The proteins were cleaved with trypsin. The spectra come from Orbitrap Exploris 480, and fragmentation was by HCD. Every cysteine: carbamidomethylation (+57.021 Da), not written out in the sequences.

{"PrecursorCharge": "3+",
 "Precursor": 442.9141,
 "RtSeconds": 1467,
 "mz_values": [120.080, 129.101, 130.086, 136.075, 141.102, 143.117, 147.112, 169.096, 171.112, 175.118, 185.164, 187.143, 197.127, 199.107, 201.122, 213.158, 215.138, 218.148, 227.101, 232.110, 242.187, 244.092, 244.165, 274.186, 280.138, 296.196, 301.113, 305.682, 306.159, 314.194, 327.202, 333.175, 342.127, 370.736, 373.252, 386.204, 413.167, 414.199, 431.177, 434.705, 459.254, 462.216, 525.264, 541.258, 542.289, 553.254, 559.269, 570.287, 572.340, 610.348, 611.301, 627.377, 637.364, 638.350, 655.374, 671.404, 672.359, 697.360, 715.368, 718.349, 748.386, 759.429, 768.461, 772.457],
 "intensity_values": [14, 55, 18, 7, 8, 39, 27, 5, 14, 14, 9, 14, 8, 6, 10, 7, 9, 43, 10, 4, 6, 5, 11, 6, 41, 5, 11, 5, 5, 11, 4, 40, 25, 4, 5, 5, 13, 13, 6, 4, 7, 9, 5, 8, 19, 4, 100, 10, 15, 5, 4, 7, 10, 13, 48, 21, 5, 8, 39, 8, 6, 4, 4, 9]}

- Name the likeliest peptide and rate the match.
  1) LKNEGLIPEN[Deamidated]AK, probability 0.99

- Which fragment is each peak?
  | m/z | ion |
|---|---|
| 129.101 | y(1)-H2O |
| 130.086 | y(1)-NH3 |
| 143.117 | int(GL-CO) |
| 147.112 | y(1) |
| 171.112 | int(GL) |
| 199.107 | int(PE-CO) |
| 201.122 | y(2)-NH3 |
| 218.148 | y(2) |
| 227.101 | int(PE) |
| 242.187 | b(2) |
| 244.092 | int(NE) |
| 280.138 | y(5)^2 |
| 301.113 | int(NEG) |
| 333.175 | y(3) |
| 342.127 | int(PEN[Deamidated]) |
| 413.167 | int(PEN[Deamidated]A) |
| 414.199 | int(NEGL) |
| 462.216 | y(4) |
| 525.264 | b(5)-NH3 |
| 541.258 | y(5)-H2O |
| 542.289 | b(5) |
| 559.269 | y(5) |
| 627.377 | a(6) |
| 637.364 | b(6)-H2O |
| 638.350 | b(6)-NH3 |
| 655.374 | b(6) |
| 768.461 | b(7) |